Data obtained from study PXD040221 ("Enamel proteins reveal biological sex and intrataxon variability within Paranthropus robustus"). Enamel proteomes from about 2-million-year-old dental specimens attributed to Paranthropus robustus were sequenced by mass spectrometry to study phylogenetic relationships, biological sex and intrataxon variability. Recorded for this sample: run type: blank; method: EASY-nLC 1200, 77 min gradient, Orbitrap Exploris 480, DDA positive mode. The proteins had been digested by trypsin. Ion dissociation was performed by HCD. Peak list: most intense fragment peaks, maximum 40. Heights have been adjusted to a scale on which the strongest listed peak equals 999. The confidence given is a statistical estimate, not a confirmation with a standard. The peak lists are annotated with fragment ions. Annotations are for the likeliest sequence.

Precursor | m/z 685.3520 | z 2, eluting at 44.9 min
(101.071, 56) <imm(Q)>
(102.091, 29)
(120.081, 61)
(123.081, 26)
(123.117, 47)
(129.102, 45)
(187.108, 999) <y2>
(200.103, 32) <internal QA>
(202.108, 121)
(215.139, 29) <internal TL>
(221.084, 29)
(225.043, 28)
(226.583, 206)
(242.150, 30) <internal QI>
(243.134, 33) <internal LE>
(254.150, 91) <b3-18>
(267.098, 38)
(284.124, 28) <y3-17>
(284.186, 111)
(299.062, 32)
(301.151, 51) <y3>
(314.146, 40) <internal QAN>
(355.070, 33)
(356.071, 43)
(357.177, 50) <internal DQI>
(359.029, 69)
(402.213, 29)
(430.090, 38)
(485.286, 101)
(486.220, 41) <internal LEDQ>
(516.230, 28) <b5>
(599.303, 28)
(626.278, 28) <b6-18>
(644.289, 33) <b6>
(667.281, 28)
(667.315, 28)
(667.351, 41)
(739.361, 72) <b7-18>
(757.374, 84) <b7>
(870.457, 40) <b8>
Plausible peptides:
  GTLEDQIIQANPA (confident, 99%)
Mods: none
Chemical formula: C58H96N16O22
Monoisotopic mass: 1368.6885 Da
Mass error: +0.7 ppm
Neutral mass: 1368.689 Da
Peptide ends: one end was not made by the enzyme
Stretches of unproven order: G1-D5, Q9-A10, P12-A13